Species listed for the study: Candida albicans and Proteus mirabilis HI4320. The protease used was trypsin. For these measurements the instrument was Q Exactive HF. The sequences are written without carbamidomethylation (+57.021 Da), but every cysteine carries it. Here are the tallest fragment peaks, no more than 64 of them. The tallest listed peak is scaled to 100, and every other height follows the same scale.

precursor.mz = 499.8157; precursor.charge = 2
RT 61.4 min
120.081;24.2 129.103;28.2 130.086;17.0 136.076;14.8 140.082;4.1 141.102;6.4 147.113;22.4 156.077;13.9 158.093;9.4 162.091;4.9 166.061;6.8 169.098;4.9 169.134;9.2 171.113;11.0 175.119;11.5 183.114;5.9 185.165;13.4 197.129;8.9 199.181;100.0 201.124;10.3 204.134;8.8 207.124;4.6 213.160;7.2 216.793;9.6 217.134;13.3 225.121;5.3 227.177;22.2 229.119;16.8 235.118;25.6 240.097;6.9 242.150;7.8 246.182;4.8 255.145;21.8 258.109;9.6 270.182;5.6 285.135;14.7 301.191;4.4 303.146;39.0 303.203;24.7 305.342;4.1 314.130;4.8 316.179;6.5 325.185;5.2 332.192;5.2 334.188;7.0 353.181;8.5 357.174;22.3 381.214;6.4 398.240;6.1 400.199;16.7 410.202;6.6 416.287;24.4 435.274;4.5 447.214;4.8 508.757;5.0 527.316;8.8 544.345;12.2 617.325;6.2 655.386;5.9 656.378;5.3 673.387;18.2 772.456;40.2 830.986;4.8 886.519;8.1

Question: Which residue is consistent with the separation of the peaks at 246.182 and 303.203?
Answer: With a residue mass of 57.021, glycine (G) matches the gap of 57.021.

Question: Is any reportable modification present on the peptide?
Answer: No modification to report.

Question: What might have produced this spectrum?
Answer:
* IIVEQLGVK [0.99]

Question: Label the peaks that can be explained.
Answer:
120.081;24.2[?] 129.103;28.2[y1-H2O] 130.086;17.0[y1-NH3] 136.076;14.8[?] 140.082;4.1[?] 141.102;6.4[?] 147.113;22.4[y1] 156.077;13.9[?] 158.093;9.4[?] 162.091;4.9[?] 166.061;6.8[?] 169.098;4.9[?] 169.134;9.2[?] 171.113;11.0[?] 175.119;11.5[?] 183.114;5.9[?] 185.165;13.4[?] 197.129;8.9[?] 199.181;100.0[a2] 201.124;10.3[?] 204.134;8.8[?] 207.124;4.6[?] 213.160;7.2[?] 216.793;9.6[?] 217.134;13.3[?] 225.121;5.3[?] 227.177;22.2[b2] 229.119;16.8[?] 235.118;25.6[?] 240.097;6.9[?] 242.150;7.8[?] 246.182;4.8[y2] 255.145;21.8[?] 258.109;9.6[?] 270.182;5.6[internal LGV] 285.135;14.7[?] 301.191;4.4[?] 303.146;39.0[?] 303.203;24.7[y3] 305.342;4.1[?] 314.130;4.8[?] 316.179;6.5[?] 325.185;5.2[?] 332.192;5.2[?] 334.188;7.0[?] 353.181;8.5[?] 357.174;22.3[internal VEQ] 381.214;6.4[?] 398.240;6.1[internal QLGV] 400.199;16.7[?] 410.202;6.6[?] 416.287;24.4[y4] 435.274;4.5[?] 447.214;4.8[?] 508.757;5.0[?] 527.316;8.8[y5-NH3] 544.345;12.2[y5] 617.325;6.2[?] 655.386;5.9[?] 656.378;5.3[?] 673.387;18.2[y6] 772.456;40.2[y7] 830.986;4.8[?] 886.519;8.1[?]